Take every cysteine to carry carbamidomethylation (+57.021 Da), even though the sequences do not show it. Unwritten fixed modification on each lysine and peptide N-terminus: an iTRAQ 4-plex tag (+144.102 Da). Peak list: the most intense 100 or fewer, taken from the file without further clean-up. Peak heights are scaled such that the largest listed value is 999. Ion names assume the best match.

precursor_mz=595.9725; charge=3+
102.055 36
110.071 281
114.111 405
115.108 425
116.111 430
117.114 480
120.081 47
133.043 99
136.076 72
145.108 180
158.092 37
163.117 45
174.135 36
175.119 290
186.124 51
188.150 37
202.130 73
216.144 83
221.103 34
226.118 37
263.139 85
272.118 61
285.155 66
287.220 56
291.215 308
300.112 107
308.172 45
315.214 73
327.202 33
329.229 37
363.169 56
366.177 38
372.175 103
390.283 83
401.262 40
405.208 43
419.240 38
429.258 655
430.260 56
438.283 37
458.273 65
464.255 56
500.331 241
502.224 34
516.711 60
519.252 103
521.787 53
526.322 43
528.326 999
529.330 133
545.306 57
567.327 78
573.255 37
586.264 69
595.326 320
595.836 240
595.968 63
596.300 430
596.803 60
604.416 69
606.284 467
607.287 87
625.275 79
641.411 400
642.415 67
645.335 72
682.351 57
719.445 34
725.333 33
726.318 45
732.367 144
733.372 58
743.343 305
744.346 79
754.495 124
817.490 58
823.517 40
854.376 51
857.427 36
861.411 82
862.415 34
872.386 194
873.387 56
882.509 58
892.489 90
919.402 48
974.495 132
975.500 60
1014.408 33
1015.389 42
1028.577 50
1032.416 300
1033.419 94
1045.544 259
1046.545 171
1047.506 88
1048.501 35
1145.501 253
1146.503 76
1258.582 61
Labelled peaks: y1 +R at 175.119, y3 +TE at 405.208, y4 +N at 519.252, y5 +S at 606.284, y6 +H at 743.343, y6^2 at 372.175, y7 +E at 872.386, y8 +C at 1032.416, y8^2 at 516.711, y9 +L at 1145.501, y9^2 at 573.255, y10 +I at 1258.582, b1 +G at 202.130, b2 +I at 315.214, b3 +N at 429.258, b4 +V at 528.326, b5 +I at 641.411, b6 +L at 754.495, y1-NH3 at 158.092, y4-NH3 at 502.224, y6-H2O at 725.333, y6-NH3 at 726.318, y6-H2O^2 at 363.169, y7-H2O at 854.376, y8-H2O at 1014.408, y8-NH3 at 1015.389, b11-H2O^2 at 682.351, a1 at 174.135, a2 at 287.220, a3 at 401.262, a4 at 500.331, prec^3 at 595.968, int. INV at 327.202, immonium E at 102.055, immonium H at 110.071, immonium C(cam) at 133.043, tag ion at 145.108, reporter at 114.111, reporter at 115.108, reporter at 116.111, reporter at 117.114, b3 iso1 at 430.260, b4 iso1 at 529.330, y5 iso1 at 607.287, b5 iso1 at 642.415, y6 iso1 at 744.346, y7 iso1 at 873.387, y8 iso1 at 1033.419, y9 iso1 at 1146.503
Suggested sequence: GINVILCEHSNTER
Match probability: 99%
Alternatives: none
Molecular formula: C71[13C]3H124N23[15N]O25S; Monoisotopic mass: 1784.8961 Da; Intensity explained: 65%; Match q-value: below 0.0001; Measured neutral mass: 1784.896 Da; Residues the ladder does not order: T12-E13

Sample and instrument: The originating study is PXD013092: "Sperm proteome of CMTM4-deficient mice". The specimen is from Mus musculus. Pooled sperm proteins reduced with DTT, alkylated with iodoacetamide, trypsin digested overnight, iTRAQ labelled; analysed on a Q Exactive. Sample details: material: sperm; itraq mix: Cmtm4 knockout and wild type. Peptides were generated by digestion with trypsin. Recorded on Q Exactive.